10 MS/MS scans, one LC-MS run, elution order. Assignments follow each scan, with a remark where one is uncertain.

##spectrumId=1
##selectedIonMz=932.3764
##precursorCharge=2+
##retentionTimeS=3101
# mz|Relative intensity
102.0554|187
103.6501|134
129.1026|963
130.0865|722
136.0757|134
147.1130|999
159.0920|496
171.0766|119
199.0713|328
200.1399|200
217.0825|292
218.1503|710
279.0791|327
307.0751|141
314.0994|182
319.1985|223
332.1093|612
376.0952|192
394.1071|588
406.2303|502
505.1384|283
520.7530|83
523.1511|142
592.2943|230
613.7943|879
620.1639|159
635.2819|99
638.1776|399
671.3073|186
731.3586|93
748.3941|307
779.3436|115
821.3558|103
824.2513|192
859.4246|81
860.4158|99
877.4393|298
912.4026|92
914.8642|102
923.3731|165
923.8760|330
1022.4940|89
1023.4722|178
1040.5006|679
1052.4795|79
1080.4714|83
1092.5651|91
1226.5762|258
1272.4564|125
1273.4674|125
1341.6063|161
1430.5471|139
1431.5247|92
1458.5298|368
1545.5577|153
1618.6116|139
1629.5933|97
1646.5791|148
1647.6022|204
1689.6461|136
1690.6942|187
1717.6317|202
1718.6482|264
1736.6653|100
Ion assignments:
147.1130	y1 +K
218.1503	y2 +A
319.1985	y3 +T
406.2303	y4 +S
592.2943	y6 +GE
748.3941	y7 +R
877.4393	y8 +E
1040.5006	y9 +Y
520.7530	y9++
1226.5762	y10 +W
613.7943	y10++
1341.6063	y11 +D
671.3073	y11++
779.3436	y13++ +SE
307.0751	b2 +C[+39.9949]Y
394.1071	b3 +S
523.1511	b4 +E
638.1776	b5 +D
824.2513	b6 +W
1272.4564	b9 +YER
1458.5298	b11 +GE
1545.5577	b12 +S
1717.6317	b14 +TA
129.1026	y1-H2O
130.0865	y1-NH3
200.1399	y2-H2O
859.4246	y8-H2O
860.4158	y8-NH3
1022.4940	y9-H2O
1023.4722	y9-NH3
376.0952	b3-H2O
505.1384	b4-H2O
620.1639	b5-H2O
1629.5933	b13-NH3
279.0791	a2
1689.6461	a14
923.3731	precursor-H2O++
199.0713	internal SE-H2O
217.0825	internal SE
314.0994	internal SED-H2O
332.1093	internal SED
102.0554	immonium E
136.0757	immonium Y
159.0920	immonium W
923.8760	precursor-H2O++ iso1
1273.4674	b9 iso1
1718.6482	b14 iso1
Best candidate: C[+39.9949]YSEDWYERGESTAK
Posterior probability: 75%

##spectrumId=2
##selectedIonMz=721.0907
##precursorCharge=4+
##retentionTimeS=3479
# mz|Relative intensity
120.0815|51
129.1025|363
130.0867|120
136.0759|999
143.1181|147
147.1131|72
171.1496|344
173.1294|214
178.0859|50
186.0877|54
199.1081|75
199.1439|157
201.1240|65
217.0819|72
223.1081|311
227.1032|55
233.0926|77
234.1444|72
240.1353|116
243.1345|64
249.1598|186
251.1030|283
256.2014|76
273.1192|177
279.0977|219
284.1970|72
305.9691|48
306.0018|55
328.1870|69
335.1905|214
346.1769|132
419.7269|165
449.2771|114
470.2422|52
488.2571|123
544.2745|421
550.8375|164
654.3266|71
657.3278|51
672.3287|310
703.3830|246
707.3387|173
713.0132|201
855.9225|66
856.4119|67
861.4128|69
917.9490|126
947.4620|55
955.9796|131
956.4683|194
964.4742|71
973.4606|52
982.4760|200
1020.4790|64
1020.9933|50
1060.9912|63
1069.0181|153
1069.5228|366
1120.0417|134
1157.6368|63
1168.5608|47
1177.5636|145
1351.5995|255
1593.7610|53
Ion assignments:
147.1131	y1 +K
544.2745	y5
707.3387	y6 +Y
964.4742	y8 +KE
855.9225	y14++
955.9796	y16++ +SI
1020.4790	y17++ +E
1069.0181	y18++ +P
713.0132	y18+++
251.1030	b2 +YS
1168.5608	b19++
129.1025	y1-H2O
130.0867	y1-NH3
947.4620	y8-NH3
233.0926	b2-H2O
346.1769	b3-H2O
223.1081	a2
120.0815	immonium F
136.0759	immonium Y
1069.5228	y18++ iso1
Best candidate: YSIYDTPESINNQFKDKEYPGNEK via the M+2 peak
Posterior probability: 75%
Runners-up: YSIYDTPESINN[+0.9840]QFKDKEYPGNEK via the M+1 peak 5%; YSIYDTPESIN[+0.9840]NQFKDKEYPGNEK via the M+1 peak 5%
The 1 Da shift has two readings: isotope or deamidation.
From protein: Lipoprotein (CD630_14860, Q18C05)

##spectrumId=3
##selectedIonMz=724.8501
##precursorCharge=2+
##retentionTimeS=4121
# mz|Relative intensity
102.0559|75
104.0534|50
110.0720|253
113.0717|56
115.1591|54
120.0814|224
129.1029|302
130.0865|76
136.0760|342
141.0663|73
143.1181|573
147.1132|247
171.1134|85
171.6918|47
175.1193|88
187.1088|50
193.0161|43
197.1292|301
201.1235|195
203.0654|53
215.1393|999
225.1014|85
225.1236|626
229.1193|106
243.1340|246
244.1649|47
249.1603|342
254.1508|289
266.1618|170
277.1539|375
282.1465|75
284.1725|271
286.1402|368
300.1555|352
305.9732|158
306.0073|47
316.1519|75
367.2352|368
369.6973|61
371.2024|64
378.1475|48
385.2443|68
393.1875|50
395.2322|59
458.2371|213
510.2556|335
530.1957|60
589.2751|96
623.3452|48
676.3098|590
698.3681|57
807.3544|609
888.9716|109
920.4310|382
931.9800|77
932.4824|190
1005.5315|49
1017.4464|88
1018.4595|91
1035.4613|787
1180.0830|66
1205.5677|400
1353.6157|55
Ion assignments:
147.1132	y1 +K
284.1725	y2 +H
371.2024	y3 +S
458.2371	y4 +S
589.2751	y5 +M
676.3098	y6 +S
807.3544	y7 +M
920.4310	y8 +L
1035.4613	y9 +D
1205.5677	y11 +GI
243.1340	b2 +EL
300.1555	b3 +G
129.1029	y1-H2O
130.0865	y1-NH3
266.1618	y2-H2O
1017.4464	y9-H2O
225.1236	b2-H2O
282.1465	b3-H2O
395.2322	b4-H2O
510.2556	b5-H2O
623.3452	b6-H2O
102.0559	a1
215.1393	a2
143.1181	internal LG-CO
171.1134	internal LG
201.1235	internal ID-CO
229.1193	internal ID
286.1402	internal GID
104.0534	immonium M
110.0720	immonium H
Best candidate: ELGIDLMSMSSHK via the M+1 peak
Posterior probability: 99%
Modified residues: none
Formula: C60H102N16O21S2
Calculated mass: 1446.6847 Da
From protein: Cysteine desulfurase IscS (iscS2, Q18BE4)
Order taken from the database: E1-L2

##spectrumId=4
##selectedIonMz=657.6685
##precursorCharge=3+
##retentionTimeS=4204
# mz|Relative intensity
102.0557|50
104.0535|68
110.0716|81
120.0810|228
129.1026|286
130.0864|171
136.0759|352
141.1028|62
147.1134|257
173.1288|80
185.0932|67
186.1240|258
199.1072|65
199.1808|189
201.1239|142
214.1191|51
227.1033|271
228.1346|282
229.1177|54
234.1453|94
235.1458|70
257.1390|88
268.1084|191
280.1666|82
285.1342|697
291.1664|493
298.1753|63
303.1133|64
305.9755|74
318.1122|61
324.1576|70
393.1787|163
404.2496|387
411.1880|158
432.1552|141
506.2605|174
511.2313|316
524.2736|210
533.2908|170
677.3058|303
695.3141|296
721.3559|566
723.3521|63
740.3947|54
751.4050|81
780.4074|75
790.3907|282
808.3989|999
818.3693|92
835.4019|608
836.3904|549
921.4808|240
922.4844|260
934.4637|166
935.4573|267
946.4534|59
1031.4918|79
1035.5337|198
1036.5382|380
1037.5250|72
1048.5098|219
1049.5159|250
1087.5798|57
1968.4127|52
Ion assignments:
147.1134	y1 +K
234.1453	y2 +S
291.1664	y3 +G
404.2496	y4 +I
533.2908	y5 +E
721.3559	y7 +GM
835.4019	y8 +N
934.4637	y9 +V
1048.5098	y10 +N
285.1342	b2 +FH
511.2313	b4 +PE
695.3141	b6 +PS
808.3989	b7 +I
921.4808	b8 +I
1035.5337	b9 +N
129.1026	y1-H2O
130.0864	y1-NH3
324.1576	y6-NH3++
818.3693	y8-NH3
1031.4918	y10-NH3
677.3058	b6-H2O
790.3907	b7-H2O
257.1390	a2
780.4074	a7
173.1288	internal SI-CO
185.0932	internal PS
186.1240	internal NV-CO
199.1072	internal PE-CO
201.1239	internal SI
214.1191	internal NV
227.1033	internal PE
228.1346	internal IN
280.1666	internal PSI-H2O
298.1753	internal PSI
303.1133	internal NGM
318.1122	internal GME
411.1880	internal PEPS
432.1552	internal NGME
524.2736	internal PEPSI
102.0557	immonium E
104.0535	immonium M
110.0716	immonium H
120.0810	immonium F
922.4844	b8 iso1
1036.5382	b9 iso1
1049.5159	y10 iso1
Best candidate: FHPEPSIINVNGMEIGSK via the M+2 peak
Posterior probability: 99%
Modified residues: none
Formula: C87H137N23O27S
Calculated mass: 1967.9775 Da
From protein: 3-deoxy-D-arabino-heptulosonate 7-phosphate synthase (aroF1, Q187E1)
Order taken from the database: F1-H2, P3-E4, P5-S6, G12-M13

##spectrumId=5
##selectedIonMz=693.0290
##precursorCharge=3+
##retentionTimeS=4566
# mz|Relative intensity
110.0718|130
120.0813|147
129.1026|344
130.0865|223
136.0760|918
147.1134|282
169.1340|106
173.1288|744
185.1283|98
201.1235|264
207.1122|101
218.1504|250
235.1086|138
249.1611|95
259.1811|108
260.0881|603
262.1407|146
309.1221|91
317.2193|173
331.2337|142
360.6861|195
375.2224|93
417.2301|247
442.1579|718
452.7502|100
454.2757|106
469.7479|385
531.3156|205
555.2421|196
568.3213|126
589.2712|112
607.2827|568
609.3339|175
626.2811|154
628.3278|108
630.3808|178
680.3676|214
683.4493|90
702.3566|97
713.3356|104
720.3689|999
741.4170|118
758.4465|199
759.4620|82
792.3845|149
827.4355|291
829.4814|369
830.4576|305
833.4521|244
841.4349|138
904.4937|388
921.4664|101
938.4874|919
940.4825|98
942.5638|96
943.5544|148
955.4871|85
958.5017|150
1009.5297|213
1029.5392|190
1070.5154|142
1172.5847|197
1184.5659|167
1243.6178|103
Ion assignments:
147.1134	y1 +K
317.2193	y3 +GL
454.2757	y4 +H
568.3213	y5 +N
841.4349	y7 +C[+57.0215]I
938.4874	y8 +P
469.7479	y8++
1009.5297	y9 +A
1172.5847	y10 +Y
1243.6178	y11 +A
607.2827	b6
720.3689	b7 +I
360.6861	b7++
833.4521	b8 +I
417.2301	b8++
904.4937	b9 +A
452.7502	b9++
129.1026	y1-H2O
130.0865	y1-NH3
921.4664	y8-NH3
589.2712	b6-H2O
702.3566	b7-H2O
173.1288	internal SL-CO
185.1283	internal IA
201.1235	internal SL
207.1122	internal AY-CO
235.1086	internal AY
110.0718	immonium H
136.0760	immonium Y
Best candidate: HDGPSLIIAYAPC[+57.0215]INHGLK via the M+1 peak
Posterior probability: 99%
Modified residues: carbamidomethylation on C13
Formula: C93H146N26O26S
Calculated mass: 2075.0622 Da
From protein: Pyruvate:ferredoxin oxidoreductase (pfo, Q183B6)
Order taken from the database: H1-L6, C13-I14, G17-L18

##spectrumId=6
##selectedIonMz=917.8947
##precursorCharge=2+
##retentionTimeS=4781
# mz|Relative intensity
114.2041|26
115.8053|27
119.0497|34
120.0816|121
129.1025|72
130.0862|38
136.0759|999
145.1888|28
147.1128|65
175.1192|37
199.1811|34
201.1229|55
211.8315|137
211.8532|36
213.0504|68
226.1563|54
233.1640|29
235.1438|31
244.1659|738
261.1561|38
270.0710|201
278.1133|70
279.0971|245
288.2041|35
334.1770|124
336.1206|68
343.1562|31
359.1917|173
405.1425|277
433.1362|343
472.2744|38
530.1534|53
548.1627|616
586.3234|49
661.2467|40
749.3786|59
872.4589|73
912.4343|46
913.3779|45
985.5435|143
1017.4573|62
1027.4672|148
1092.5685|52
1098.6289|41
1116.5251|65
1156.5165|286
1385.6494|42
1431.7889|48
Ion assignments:
147.1128	y1 +K
244.1659	y2 +P
359.1917	y3 +D
472.2744	y4 +I
586.3234	y5 +N
749.3786	y6 +Y
912.4343	y7 +Y
1027.4672	y8 +D
1156.5165	y9 +E
129.1025	y1-H2O
130.0862	y1-NH3
226.1563	y2-H2O
213.0504	b2-NH3
270.0710	b3-NH3
433.1362	b4-NH3
548.1627	b5-NH3
661.2467	b6-NH3
278.1133	internal YN
279.0971	internal YD
336.1206	internal GYD
136.0759	immonium Y
Best candidate: DNGYDIEDYYNIDPK via the M+1 peak
Posterior probability: 80%
Runners-up: DN[+0.9840]GYDIEDYYNIDPK 20%
The 1 Da shift has two readings: isotope or deamidation.
From protein: Trehalose-6-phosphate hydrolase (treA, Q184S7)

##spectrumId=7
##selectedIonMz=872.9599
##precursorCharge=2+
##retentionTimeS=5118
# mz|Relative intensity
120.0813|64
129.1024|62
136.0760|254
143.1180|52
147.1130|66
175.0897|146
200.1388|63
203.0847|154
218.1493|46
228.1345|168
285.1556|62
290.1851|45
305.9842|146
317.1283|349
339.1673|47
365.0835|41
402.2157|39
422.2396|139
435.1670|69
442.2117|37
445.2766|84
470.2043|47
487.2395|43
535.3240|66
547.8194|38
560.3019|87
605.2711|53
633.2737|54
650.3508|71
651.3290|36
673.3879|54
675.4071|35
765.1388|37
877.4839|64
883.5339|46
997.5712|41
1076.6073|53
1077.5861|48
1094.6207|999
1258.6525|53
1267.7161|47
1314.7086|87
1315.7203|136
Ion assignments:
147.1130	y1 +K
218.1493	y2 +A
445.2766	y4 +NL
560.3019	y5 +D
673.3879	y6 +I
883.5339	y8 +PI
997.5712	y10 +GG
1094.6207	y11 +P
547.8194	y11++
1314.7086	y13 +GY
203.0847	b2 +AM
317.1283	b3 +N
487.2395	b5 +LG
129.1024	y1-H2O
200.1388	y2-H2O
1076.6073	y11-H2O
1077.5861	y11-NH3
470.2043	b5-NH3
633.2737	b6-NH3
175.0897	a2
228.1345	internal NL
285.1556	internal NLG
422.2396	internal PGGPI
535.3240	internal PGGPII
136.0760	immonium Y
1315.7203	y13 iso1
Best candidate: AMNLGYPGGPIIDNLAK via the M+1 peak
Posterior probability: 99%
Modified residues: none
Formula: C78H126N20O23S
Calculated mass: 1742.9025 Da
From protein: tRNA N6-adenosine threonylcarbamoyltransferase (tsaD, Q18CP0)
Order taken from the database: A1-M2, P10-I11, N14-L15

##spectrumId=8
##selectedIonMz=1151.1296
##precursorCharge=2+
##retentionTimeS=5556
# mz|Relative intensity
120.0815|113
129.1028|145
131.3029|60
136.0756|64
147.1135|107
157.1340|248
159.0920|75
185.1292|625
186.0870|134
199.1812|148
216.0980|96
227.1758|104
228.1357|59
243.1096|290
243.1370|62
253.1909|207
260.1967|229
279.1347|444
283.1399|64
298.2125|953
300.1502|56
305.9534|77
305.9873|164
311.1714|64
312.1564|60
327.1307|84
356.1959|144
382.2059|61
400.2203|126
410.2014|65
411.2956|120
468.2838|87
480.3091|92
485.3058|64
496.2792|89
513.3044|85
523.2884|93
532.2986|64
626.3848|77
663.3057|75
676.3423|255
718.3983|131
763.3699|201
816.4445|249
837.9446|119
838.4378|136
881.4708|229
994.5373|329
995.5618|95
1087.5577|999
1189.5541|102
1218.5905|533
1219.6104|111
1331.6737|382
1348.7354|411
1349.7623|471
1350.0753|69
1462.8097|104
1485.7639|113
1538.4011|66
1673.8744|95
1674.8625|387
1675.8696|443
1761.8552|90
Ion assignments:
147.1135	y1 +K
260.1967	y2 +L
718.3983	y6
881.4708	y7 +Y
994.5373	y8 +I
1348.7354	y12
1674.8625	y15 +PN[+0.9840]N
837.9446	y15++
185.1292	b2 +AL
298.2125	b3 +I
411.2956	b4 +I
626.3848	b6 +NT
129.1028	y1-H2O
485.3058	y4-NH3
157.1340	a2
327.1307	internal PN[+0.9840]N
468.2838	internal PTGVI
136.0756	immonium Y
1675.8696	y15 iso1
Best candidate: ALIINTPN[+0.9840]NPTGVIYSEELLK via the M+1 peak
Posterior probability: 50%
Runners-up: ALIINTPNN[+0.9840]PTGVIYSEELLK via the M+1 peak 30%; ALIINTPNNPTGVIYSEELLK via the M+2 peak 5%
The 1 Da shift has two readings: isotope or deamidation.
From protein: Aminotransferase (CD630_28280, Q183R4)

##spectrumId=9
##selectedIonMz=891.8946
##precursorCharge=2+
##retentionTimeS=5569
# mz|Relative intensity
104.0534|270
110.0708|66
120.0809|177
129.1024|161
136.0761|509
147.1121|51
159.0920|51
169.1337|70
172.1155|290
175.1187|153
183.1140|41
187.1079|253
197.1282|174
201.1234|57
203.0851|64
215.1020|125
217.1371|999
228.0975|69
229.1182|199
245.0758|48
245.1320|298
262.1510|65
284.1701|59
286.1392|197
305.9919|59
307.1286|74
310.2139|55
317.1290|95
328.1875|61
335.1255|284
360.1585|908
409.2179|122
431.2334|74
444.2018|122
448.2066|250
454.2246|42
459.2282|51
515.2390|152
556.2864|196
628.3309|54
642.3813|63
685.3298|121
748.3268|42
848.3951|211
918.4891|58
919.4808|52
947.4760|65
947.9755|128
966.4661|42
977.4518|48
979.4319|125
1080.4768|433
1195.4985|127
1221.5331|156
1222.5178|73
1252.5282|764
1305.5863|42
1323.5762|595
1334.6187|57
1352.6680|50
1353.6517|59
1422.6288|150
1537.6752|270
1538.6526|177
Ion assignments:
175.1187	y1 +R
262.1510	y2 +S
409.2179	y3 +F
556.2864	y4 +F
685.3298	y5 +E
848.3951	y6 +Y
979.4319	y7 +M
1080.4768	y8 +T
1195.4985	y9 +D
1252.5282	y10 +G
1323.5762	y11 +A
1422.6288	y12 +V
1537.6752	y13 +D
245.1320	b2 +MI
360.1585	b3 +D
459.2282	b4 +V
217.1371	a2
431.2334	a4
187.1079	internal DV-CO
201.1234	internal ID-CO
215.1020	internal DV
229.1182	internal ID
286.1392	internal DVA
328.1875	internal IDV
104.0534	immonium M
120.0809	immonium F
136.0761	immonium Y
Best candidate: MIDVAGDTMYEFFSR via the M+1 peak
Posterior probability: 99%
Modified residues: none
Formula: C79H116N18O25S2
Calculated mass: 1780.7800 Da
From protein: Hydrolase, NUDIX family (CD630_07900, Q189Y6)
Order taken from the database: M1-I2

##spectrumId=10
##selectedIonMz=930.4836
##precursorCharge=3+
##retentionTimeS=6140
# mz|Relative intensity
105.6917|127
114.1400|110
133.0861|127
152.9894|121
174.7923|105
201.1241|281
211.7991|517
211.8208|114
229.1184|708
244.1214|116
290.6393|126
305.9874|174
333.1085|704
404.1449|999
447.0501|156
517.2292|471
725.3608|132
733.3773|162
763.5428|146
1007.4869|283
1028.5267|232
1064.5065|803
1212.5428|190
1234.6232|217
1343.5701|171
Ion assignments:
1007.4869	y9
1064.5065	y10 +G
1234.6232	y12 +GL
229.1184	b2 +DL
1028.5267	b10
201.1241	a2
Best candidate: DLVSLTDANVIVSGGLGLGGPEGFEMLK via the M+1 peak
Posterior probability: 60%

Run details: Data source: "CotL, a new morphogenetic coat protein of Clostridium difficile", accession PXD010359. This sample is of Clostridioides difficile 630 origin. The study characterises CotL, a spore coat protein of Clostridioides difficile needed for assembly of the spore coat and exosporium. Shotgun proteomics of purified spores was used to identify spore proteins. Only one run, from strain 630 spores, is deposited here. Recorded for this sample: strain: 630; material: spores; extract: total spore proteins, urea 8 M. The protein sample was treated with trypsin for digestion. The instrument in this experiment was Q Exactive HF; ions were fragmented by HCD.